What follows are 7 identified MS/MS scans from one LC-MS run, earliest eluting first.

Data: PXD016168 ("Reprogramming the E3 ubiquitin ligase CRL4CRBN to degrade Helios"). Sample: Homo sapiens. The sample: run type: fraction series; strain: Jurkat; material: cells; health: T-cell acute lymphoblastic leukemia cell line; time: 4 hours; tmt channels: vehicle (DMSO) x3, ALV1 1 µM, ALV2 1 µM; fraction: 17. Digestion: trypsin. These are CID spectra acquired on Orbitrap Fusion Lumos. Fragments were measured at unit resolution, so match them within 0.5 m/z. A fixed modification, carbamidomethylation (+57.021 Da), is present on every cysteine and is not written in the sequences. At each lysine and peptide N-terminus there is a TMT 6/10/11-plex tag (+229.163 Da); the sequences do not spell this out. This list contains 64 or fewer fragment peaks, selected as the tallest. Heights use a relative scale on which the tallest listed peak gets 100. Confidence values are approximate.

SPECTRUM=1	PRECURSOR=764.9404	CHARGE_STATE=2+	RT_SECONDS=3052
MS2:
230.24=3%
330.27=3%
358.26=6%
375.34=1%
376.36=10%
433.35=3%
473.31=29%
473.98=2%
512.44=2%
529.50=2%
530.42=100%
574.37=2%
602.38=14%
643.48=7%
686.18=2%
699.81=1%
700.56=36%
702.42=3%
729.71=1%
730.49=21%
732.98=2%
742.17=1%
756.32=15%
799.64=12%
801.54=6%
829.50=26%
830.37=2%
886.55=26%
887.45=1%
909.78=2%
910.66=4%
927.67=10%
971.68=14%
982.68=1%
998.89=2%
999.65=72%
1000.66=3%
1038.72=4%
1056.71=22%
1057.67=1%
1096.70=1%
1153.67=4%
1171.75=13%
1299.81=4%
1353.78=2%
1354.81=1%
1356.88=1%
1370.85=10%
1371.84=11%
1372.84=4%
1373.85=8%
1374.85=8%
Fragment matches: {"330.27": "a1", "358.26": "b1", "376.36": "y1", "433.35": "y2", "473.31": "b2", "512.44": "y3-H2O", "530.42": "y3", "574.37": "a3", "602.38": "b3", "643.48": "y4", "700.56": "y5", "702.42": "a4", "730.49": "b4", "756.32": "p-H2O++", "799.64": "y6", "801.54": "a5", "829.50": "b5", "830.37": "b5 isotope", "886.55": "b6", "887.45": "b6 isotope", "910.66": "y7-NH3", "927.67": "y7", "971.68": "a7", "999.65": "b7", "1000.66": "b7 isotope", "1038.72": "y8-H2O", "1056.71": "y8", "1057.67": "y8 isotope", "1096.70": "b8", "1153.67": "b9", "1171.75": "y9"}
Shortlist:
- QDEQVGLPGK	very strong
Chemical formula: C61[13C]8H115N15[15N]2O21
Share of listed intensity explained: 87%
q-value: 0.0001

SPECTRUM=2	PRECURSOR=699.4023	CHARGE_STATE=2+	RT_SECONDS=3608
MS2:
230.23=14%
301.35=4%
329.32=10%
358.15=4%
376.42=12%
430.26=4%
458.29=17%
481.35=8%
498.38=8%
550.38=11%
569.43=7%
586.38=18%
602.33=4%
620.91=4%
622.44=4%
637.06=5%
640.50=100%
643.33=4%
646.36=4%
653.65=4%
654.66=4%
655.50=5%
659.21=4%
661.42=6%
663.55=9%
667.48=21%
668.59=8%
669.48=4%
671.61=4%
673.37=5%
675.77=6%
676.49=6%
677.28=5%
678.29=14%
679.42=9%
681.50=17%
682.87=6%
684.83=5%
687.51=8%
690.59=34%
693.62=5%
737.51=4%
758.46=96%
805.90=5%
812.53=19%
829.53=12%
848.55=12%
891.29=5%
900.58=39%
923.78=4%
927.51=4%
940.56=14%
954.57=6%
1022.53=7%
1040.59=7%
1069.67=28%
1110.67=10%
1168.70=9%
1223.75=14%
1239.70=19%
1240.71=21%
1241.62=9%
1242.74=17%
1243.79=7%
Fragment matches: {"301.35": "a1", "329.32": "b1", "430.26": "a2", "458.29": "b2", "481.35": "y4-NH3", "498.38": "y4", "586.38": "b3", "622.44": "y6-H2O", "640.50": "y6", "643.33": "b4", "690.59": "p-H2O++", "737.51": "y7-H2O", "758.46": "b5", "812.53": "y8", "829.53": "b6", "900.58": "b7", "940.56": "y9", "1069.67": "y10", "1110.67": "b9", "1223.75": "b10"}
Shortlist:
- VEQGDAAPLLR	very strong
Chemical formula: C58[13C]4H105N16[15N]O19
Share of listed intensity explained: 56%
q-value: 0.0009

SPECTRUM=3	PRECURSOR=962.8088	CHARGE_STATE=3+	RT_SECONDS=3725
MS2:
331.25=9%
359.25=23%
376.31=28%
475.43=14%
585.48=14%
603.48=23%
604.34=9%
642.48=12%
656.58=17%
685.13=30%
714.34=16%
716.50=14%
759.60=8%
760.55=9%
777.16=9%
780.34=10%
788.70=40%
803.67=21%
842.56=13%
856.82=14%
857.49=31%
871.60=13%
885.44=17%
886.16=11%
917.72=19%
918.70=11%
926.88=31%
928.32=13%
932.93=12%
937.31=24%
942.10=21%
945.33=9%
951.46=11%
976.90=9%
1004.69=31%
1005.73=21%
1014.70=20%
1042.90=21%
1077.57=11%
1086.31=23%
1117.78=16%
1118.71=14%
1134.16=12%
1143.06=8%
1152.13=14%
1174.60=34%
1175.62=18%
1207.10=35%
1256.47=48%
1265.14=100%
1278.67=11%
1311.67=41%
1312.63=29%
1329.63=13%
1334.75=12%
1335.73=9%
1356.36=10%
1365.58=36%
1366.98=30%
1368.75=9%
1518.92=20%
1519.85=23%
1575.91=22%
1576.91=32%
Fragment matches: {"331.25": "a1", "359.25": "b1", "376.31": "y1", "475.43": "y2", "585.48": "y3-H2O or b3", "603.48": "y3", "604.34": "y3 isotope", "656.58": "b9++", "685.13": "b10++", "714.34": "b4", "716.50": "y4", "777.16": "b12++", "788.70": "y13++", "803.67": "y5", "842.56": "b5", "885.44": "b14++", "917.72": "y6", "918.70": "y6 isotope", "932.93": "b15-H2O++", "937.31": "y15++", "942.10": "b15++", "1004.69": "y7", "1005.73": "y7 isotope", "1086.31": "b18++", "1117.78": "y8", "1118.71": "y8 isotope", "1174.60": "b8", "1175.62": "b8 isotope", "1256.47": "b21++", "1311.67": "b9", "1312.63": "b9 isotope", "1334.75": "y10", "1335.73": "y10 isotope", "1368.75": "b10", "1518.92": "y12", "1519.85": "y12 isotope", "1575.91": "y13"}
Shortlist:
- EPEEQTACHGPSGCLSNSLQVK	very strong
Chemical formula: C114[13C]8H198N32[15N]2O42S2
Share of listed intensity explained: 58%
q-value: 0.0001

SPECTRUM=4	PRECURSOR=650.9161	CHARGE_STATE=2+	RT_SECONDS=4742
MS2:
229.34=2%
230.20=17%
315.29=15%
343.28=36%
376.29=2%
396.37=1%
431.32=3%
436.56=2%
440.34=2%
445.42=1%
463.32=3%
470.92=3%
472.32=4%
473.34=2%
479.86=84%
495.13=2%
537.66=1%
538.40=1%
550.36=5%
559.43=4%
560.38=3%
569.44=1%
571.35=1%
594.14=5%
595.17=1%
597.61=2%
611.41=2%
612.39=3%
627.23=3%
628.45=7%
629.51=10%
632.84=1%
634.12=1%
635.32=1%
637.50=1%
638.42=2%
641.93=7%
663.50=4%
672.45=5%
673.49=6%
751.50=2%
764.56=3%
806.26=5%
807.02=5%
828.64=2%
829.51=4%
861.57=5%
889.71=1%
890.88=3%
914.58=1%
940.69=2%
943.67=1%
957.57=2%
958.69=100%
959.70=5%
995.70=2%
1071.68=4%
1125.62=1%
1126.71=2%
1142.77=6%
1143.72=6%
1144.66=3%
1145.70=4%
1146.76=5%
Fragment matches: {"315.29": "a1", "343.28": "b1", "376.29": "y1", "431.32": "y6++", "463.32": "y2", "479.86": "y7++", "550.36": "y3", "638.42": "b4", "641.93": "p-H2O++", "663.50": "y4", "751.50": "b5", "764.56": "y5", "861.57": "y6", "958.69": "y7", "959.70": "y7 isotope"}
Shortlist:
- LPPTLSSK	very strong
Chemical formula: C54[13C]8H107N11[15N]2O16
Share of listed intensity explained: 64%
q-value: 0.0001

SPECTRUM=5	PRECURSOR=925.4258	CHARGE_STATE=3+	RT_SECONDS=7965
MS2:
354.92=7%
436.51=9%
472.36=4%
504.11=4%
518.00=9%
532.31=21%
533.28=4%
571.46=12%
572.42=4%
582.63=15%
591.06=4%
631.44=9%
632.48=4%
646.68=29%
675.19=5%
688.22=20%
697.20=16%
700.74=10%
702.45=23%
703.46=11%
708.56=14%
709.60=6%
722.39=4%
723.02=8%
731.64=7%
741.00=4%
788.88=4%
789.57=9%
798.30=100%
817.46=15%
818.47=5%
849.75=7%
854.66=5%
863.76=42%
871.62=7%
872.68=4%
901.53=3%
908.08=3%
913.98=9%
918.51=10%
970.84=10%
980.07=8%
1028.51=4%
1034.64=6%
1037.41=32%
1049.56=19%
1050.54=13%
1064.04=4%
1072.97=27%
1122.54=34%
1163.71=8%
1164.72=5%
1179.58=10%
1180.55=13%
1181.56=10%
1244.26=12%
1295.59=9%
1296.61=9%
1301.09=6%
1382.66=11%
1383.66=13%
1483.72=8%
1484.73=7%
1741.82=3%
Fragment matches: {"354.92": "b4++", "436.51": "b5++", "472.36": "b2", "518.00": "b6++", "532.31": "y4", "533.28": "y4 isotope", "571.46": "b3", "572.42": "b3 isotope", "582.63": "b7++", "591.06": "y10++", "631.44": "y5", "632.48": "y5 isotope", "646.68": "b8++", "697.20": "b9++", "702.45": "y6", "703.46": "y6 isotope", "708.56": "b4", "709.60": "b4 isotope", "731.64": "b10-H2O++", "788.88": "b11-H2O++", "798.30": "b11++", "817.46": "y7", "818.47": "y7 isotope", "863.76": "b12++", "871.62": "b5", "872.68": "b5 isotope", "901.53": "y8-NH3", "918.51": "y8", "1034.64": "b6", "1037.41": "b15++", "1049.56": "y9", "1050.54": "y9 isotope", "1072.97": "b16++", "1163.71": "b7", "1164.72": "b7 isotope", "1180.55": "y10", "1181.56": "y10 isotope", "1295.59": "y11", "1296.61": "y11 isotope", "1382.66": "y12", "1483.72": "y13", "1484.73": "y13 isotope"}
Shortlist:
- ELVHYYEQTSDMMTDAVNENR	very strong
Chemical formula: C114[13C]4H181N30[15N]O42S2
Share of listed intensity explained: 75%
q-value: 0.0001

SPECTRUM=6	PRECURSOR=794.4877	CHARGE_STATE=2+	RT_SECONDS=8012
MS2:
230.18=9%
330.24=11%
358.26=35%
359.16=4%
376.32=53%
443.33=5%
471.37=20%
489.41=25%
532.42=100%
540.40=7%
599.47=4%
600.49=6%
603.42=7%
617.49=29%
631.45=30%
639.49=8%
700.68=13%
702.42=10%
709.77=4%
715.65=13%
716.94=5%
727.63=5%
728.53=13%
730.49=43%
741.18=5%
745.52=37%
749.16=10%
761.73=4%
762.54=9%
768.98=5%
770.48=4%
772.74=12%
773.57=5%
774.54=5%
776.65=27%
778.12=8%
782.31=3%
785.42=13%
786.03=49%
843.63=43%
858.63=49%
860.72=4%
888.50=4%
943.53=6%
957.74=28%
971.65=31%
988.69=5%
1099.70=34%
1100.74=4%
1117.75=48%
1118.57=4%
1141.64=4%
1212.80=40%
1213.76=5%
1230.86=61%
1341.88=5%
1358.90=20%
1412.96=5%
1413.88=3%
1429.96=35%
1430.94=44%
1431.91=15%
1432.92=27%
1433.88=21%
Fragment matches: {"330.24": "a1", "358.26": "b1", "359.16": "b1 isotope", "376.32": "y1", "443.33": "a2", "471.37": "b2", "489.41": "y2", "599.47": "y3-H2O", "600.49": "y3-NH3", "603.42": "a3", "617.49": "y3", "631.45": "b3", "702.42": "a4", "727.63": "y4-H2O", "728.53": "y4-NH3", "730.49": "b4", "745.52": "y4", "785.42": "p-H2O++", "843.63": "b5", "858.63": "y5", "957.74": "y6", "971.65": "b6", "1099.70": "b7", "1117.75": "y7", "1118.57": "y7 isotope", "1212.80": "b8", "1230.86": "y8"}
Shortlist:
- QLCVLQQLK	very strong
Chemical formula: C65[13C]8H128N16[15N]2O18S
Share of listed intensity explained: 57%
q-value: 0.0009

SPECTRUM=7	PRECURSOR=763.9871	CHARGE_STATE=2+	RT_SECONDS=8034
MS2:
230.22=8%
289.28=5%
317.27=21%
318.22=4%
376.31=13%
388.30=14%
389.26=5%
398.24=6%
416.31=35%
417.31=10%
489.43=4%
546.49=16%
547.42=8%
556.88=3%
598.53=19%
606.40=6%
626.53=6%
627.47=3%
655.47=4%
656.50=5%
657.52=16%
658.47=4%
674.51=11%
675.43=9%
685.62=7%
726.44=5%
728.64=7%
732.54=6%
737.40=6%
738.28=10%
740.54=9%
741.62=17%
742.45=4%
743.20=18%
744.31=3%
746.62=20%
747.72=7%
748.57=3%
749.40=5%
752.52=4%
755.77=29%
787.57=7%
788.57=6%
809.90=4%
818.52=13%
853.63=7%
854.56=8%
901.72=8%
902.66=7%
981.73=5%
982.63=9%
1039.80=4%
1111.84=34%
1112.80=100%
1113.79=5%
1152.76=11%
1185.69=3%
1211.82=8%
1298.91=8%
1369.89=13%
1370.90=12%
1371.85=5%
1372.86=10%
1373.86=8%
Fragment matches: {"289.28": "a1", "317.27": "b1", "376.31": "y1", "388.30": "a2", "398.24": "b2-H2O", "416.31": "b2", "417.31": "b2 isotope", "489.43": "y2", "546.49": "y3", "547.42": "y3 isotope", "598.53": "a4", "626.53": "b4", "627.47": "b4 isotope", "656.50": "y4-H2O", "657.52": "y4-NH3", "658.47": "y4-NH3 isotope", "674.51": "y4", "740.54": "b5", "787.57": "y5", "853.63": "b6", "901.72": "y6", "981.73": "b7", "1111.84": "y8"}
Shortlist:
- SVPLNIQGLK	very strong
Chemical formula: C64[13C]8H125N15[15N]2O18
Share of listed intensity explained: 39%
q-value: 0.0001